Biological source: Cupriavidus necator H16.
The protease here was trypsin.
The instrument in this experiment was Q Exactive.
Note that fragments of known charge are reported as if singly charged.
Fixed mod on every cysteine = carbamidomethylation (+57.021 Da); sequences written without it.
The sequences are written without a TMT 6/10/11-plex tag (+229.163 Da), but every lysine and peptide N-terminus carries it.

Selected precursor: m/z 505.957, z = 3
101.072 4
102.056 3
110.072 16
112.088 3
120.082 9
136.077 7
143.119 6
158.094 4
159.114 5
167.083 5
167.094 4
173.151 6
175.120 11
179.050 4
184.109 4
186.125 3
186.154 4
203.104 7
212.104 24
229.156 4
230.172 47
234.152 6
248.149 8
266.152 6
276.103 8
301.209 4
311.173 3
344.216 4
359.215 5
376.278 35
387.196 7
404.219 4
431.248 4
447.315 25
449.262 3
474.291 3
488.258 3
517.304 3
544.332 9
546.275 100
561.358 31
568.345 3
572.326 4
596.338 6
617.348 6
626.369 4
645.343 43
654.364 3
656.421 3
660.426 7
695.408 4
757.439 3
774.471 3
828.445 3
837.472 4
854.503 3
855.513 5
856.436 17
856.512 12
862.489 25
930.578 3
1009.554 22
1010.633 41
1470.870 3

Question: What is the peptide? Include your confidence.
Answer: NSDVPNVNAK
Probability correct: 0.99

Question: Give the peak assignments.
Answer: 376.278 y1 | 447.315 y2 | 561.358 y3 | 660.426 y4 | 774.471 y5 | 344.216 b1 | 431.248 b2 | 546.275 b3 | 645.343 b4 | 856.436 b6 | 544.332 y3-NH3 | 757.439 y5-NH3 | 854.503 y6-NH3 | 617.348 a4 | 828.445 a6 | 184.109 PN-CO internal | 212.104 PN internal | 311.173 VPN internal | 230.172 tag ion

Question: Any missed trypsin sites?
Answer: There are none.

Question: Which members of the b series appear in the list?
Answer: b1, b2, b3, b4 and b6.

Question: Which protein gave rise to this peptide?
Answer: Zn-dependent protease with chaperone function (htpX1, Q0K9K3), residues 103 to 112; number of other genes with the same peptide: 1.

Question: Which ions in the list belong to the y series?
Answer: y1, y2, y3, y4 and y5.